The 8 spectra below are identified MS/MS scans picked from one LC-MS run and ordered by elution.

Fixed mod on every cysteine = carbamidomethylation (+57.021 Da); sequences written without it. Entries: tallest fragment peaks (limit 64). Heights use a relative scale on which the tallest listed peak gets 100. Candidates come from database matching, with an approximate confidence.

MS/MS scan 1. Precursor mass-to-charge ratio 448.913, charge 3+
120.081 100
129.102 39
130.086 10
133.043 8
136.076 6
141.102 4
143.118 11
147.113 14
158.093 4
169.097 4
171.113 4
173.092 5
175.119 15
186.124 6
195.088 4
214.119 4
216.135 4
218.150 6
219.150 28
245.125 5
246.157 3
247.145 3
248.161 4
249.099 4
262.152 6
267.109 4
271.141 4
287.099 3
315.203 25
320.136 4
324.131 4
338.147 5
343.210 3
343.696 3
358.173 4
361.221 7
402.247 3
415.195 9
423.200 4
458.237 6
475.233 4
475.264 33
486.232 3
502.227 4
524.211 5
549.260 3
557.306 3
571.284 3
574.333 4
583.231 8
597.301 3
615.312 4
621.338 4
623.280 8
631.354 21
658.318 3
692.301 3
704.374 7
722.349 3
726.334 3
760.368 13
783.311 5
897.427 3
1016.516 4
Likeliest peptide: ISKN(+0.98)GGGVGVNVSR
Posterior probability: 0.90
Order taken from the database: I1-K3, N4-G7
Assigned peaks: 158.093 (y1-NH3) | 175.119 (y1) | 214.119 (internal GGV) | 245.125 (y2-NH3) | 262.152 (y2) | 271.141 (internal GVN) | 287.099 (internal N(+0.98)GGG) | 343.210 (y3-H2O) | 358.173 (internal KN(+0.98)GG) | 361.221 (y3) | 458.237 (y4-NH3) | 475.264 (y4) | 557.306 (y5-NH3) | 574.333 (y5) | 597.301 (b7-H2O) | 615.312 (b7) | 631.354 (y6) | 1016.516 (y11)

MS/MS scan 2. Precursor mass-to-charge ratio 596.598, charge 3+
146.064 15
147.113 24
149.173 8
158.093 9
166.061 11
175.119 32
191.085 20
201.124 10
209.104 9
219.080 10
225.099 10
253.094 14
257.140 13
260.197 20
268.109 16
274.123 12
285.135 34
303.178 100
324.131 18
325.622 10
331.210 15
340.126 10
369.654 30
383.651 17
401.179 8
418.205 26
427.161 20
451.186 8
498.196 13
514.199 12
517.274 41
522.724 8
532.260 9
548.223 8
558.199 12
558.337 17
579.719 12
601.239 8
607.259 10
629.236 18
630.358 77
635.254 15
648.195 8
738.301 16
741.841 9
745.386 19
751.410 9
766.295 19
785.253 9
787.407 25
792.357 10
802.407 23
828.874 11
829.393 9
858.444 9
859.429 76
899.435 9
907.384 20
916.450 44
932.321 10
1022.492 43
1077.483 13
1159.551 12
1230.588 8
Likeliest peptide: MSSHDAHYGGN(+0.98)LVDGAR
Posterior probability: 0.99
Order taken from the database: H4-D5, G15-A16
Assigned peaks: 158.093 (y1-NH3) | 175.119 (y1) | 191.085 (a2) | 209.104 (internal AH) | 219.080 (b2) | 225.099 (internal SH) | 253.094 (internal HD) | 303.178 (y3) | 324.131 (internal HDA) | 340.126 (internal SHD) | 383.651 (b7^2) | 401.179 (y4-NH3) | 418.205 (y4) | 427.161 (internal SSHD) | 517.274 (y5) | 558.199 (b5) | 579.719 (b11^2) | 601.239 (a6) | 629.236 (b6) | 630.358 (y6) | 738.301 (a7) | 741.841 (y14^2) | 745.386 (y7) | 766.295 (b7) | 802.407 (y8) | 828.874 (y16^2) | 859.429 (y9) | 1022.492 (y10) | 1159.551 (y11) | 1230.588 (y12)

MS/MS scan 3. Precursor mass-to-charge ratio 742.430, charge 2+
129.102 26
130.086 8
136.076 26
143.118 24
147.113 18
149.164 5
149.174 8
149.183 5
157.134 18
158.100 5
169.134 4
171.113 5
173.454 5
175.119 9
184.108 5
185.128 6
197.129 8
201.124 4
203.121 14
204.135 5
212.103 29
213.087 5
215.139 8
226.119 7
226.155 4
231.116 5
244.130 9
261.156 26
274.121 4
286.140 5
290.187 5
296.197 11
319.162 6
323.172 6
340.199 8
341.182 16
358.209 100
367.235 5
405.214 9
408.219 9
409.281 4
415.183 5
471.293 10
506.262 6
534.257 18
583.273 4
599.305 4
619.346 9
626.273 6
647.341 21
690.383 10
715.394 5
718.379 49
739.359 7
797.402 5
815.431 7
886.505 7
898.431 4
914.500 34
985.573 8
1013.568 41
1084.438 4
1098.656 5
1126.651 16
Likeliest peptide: FK(+14.02)DEIAPVVIPNK
Posterior probability: 0.85
Order taken from the database: F1-K2
Assigned peaks: 129.102 (y1-H2O) | 130.086 (y1-NH3) | 147.113 (y1) | 157.134 (internal IA-CO) | 169.134 (internal PV-CO) | 184.108 (internal PN-CO) | 185.128 (internal IA) | 197.129 (internal PV) | 212.103 (internal PN) | 244.130 (y2-NH3) | 261.156 (y2) | 290.187 (b2) | 296.197 (internal PVV) | 340.199 (y3-H2O) | 341.182 (y3-NH3) | 358.209 (y3) | 367.235 (internal APVV) | 405.214 (b3) | 408.219 (b7^2) | 409.281 (internal PVVI) | 471.293 (y4) | 506.262 (a4) | 534.257 (b4) | 619.346 (a5) | 647.341 (b5) | 690.383 (a6) | 718.379 (b6) | 815.431 (b7) | 886.505 (a8) | 914.500 (b8) | 985.573 (a9) | 1013.568 (b9) | 1098.656 (a10) | 1126.651 (b10)

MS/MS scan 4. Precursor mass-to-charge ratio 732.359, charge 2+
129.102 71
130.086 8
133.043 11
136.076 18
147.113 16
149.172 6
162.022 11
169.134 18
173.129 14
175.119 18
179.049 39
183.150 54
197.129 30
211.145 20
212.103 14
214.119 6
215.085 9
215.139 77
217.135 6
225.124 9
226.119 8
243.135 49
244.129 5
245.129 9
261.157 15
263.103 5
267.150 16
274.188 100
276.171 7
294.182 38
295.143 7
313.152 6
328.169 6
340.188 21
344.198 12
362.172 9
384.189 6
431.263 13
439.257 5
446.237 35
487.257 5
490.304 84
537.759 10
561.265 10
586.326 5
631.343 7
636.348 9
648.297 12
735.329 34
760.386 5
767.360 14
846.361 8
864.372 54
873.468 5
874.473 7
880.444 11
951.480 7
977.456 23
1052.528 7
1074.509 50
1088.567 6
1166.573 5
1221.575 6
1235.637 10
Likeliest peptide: EIFPIESSN(+0.98)GDVR
Posterior probability: 0.99
Order taken from the database: E1-I2, G10-D11
Assigned peaks: 175.119 (y1) | 183.150 (internal PI-CO) | 211.145 (internal PI) | 215.139 (a2) | 217.135 (internal FP-CO) | 225.124 (b2-H2O) | 243.135 (b2) | 245.129 (internal FP) | 274.188 (y2) | 340.188 (internal PIE) | 446.237 (y4) | 487.257 (b4) | 537.759 (y10^2) | 561.265 (y5) | 648.297 (y6) | 735.329 (y7) | 846.361 (y8-H2O) | 864.372 (y8) | 977.456 (y9) | 1074.509 (y10) | 1221.575 (y11)

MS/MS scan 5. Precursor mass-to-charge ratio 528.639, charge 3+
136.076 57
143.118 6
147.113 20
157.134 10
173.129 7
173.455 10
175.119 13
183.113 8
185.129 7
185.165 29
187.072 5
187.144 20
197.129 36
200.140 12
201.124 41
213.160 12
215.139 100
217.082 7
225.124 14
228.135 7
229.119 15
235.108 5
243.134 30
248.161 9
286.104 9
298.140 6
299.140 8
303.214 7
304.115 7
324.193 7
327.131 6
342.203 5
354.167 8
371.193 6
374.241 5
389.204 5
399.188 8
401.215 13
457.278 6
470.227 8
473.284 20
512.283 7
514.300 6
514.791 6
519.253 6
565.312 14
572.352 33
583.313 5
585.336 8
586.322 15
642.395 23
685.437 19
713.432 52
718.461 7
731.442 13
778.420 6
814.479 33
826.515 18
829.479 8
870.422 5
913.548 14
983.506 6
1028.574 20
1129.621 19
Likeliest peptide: EIVITDSIALPERK
Posterior probability: 0.90
Order taken from the database: E1-I2, L10-E12
Assigned peaks: 147.113 (y1) | 215.139 (a2) | 225.124 (b2-H2O) | 243.134 (b2) | 286.104 (internal TDS-H2O) | 303.214 (y2) | 304.115 (internal TDS) | 324.193 (b3-H2O) | 342.203 (b3) | 457.278 (y8^2) | 512.283 (y4-NH3) | 514.791 (y9^2) | 565.312 (y10^2) | 642.395 (y5) | 713.432 (y6) | 826.515 (y7) | 913.548 (y8) | 1028.574 (y9) | 1129.621 (y10)

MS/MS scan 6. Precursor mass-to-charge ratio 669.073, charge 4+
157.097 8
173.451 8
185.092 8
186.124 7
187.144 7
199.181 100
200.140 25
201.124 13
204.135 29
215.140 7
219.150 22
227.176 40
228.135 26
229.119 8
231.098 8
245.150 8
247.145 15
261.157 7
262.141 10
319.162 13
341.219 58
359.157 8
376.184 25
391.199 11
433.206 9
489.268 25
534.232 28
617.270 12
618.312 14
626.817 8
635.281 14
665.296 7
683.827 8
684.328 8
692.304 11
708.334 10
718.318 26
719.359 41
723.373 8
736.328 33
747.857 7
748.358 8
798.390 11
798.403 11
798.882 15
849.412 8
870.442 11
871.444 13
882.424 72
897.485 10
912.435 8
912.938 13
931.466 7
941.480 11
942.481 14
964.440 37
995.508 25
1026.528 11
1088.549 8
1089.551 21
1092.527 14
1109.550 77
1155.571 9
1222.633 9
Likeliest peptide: RDFDTTLDLTQIRPYGDTMNDGK with an M+1 precursor
Posterior probability: 0.99
Order taken from the database: R1-D4, L9-T10, I12-D17, T18-M19, G22-K23
Assigned peaks: 186.124 (y2-H2O) | 204.135 (y2) | 319.162 (y3) | 433.206 (y4) | 534.232 (b4) | 617.270 (b5-H2O) | 635.281 (b5) | 665.296 (y6) | 683.827 (y12^2) | 684.328 (y12^2 M+1) | 708.334 (a6) | 718.318 (b6-H2O) | 736.328 (b6) | 747.857 (y13^2) | 748.358 (y13^2 M+1) | 849.412 (b7) | 912.435 (y16^2) | 912.938 (y16^2 M+1) | 964.440 (b8)

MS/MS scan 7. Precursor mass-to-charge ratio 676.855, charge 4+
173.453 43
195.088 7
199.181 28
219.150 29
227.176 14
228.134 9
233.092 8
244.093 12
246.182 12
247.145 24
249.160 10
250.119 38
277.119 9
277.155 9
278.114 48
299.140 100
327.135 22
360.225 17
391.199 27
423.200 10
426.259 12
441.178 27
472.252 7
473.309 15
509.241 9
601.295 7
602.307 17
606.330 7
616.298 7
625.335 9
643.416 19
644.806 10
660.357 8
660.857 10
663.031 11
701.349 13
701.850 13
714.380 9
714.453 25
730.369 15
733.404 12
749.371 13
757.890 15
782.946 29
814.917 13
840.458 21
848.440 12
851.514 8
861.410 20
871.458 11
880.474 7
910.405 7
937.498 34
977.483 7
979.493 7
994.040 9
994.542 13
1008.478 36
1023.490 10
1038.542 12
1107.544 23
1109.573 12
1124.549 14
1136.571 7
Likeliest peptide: YYNYLIGHN(+0.98)SRLDELHAGILNVK with an M+1 precursor
Posterior probability: 0.90
Order taken from the database: Y4-L5, S10-L15, G18-I19, V22-K23
Assigned peaks: 246.182 (y2) | 299.140 (a2) | 327.135 (b2) | 360.225 (y3) | 391.199 (internal NYL) | 423.200 (internal IGHN(+0.98)) | 426.259 (y8^2) | 441.178 (b3) | 472.252 (internal N(+0.98)SRL) | 473.309 (y4) | 606.330 (y16^3) | 625.335 (y17^3) | 643.416 (y6) | 663.031 (y18^3) | 714.453 (y7) | 782.946 (y14^2) | 840.458 (y15^2) | 851.514 (y8) | 937.498 (y17^2) | 994.040 (y18^2) | 994.542 (y18^2 M+1) | 1107.544 (b19-NH3^2)

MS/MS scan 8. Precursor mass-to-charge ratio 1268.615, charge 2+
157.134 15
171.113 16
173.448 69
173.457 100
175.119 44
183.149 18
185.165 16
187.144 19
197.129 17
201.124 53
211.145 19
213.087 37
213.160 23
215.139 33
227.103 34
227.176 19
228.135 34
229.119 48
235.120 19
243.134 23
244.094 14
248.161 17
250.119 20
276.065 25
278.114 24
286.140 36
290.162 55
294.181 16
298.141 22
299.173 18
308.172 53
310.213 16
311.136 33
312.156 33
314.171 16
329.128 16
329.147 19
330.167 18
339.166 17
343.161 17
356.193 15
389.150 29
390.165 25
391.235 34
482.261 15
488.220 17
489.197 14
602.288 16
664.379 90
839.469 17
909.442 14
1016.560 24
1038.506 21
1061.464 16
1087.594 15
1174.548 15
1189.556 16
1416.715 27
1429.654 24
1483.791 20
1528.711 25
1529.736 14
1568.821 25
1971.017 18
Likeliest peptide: GIHPEFDLVVFEDMAGN(+0.98)QFLTR
Posterior probability: 0.85
Order taken from the database: G1-I2, P4-L8, F11-D13, M14-N17, Q18-T21
Assigned peaks: 171.113 (b2) | 175.119 (y1) | 244.094 (internal AGN(+0.98)) | 290.162 (b3-H2O) | 308.172 (b3) | 489.197 (internal PEFD) | 664.379 (y5) | 909.442 (b8) | 1038.506 (y9) | 1174.548 (y20-H2O^2) | 1429.654 (y12) | 1528.711 (y13)

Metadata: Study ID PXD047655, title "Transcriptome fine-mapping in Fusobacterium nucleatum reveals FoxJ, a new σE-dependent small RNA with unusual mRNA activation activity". Derived from Fusobacterium nucleatum subsp. nucleatum ATCC 23726. Sample conditions: strain: ATCC 23726; material: cells; genome: NZ_CP028109.1. The protease used was trypsin. MS instrument: Orbitrap Fusion | fragmentation: HCD.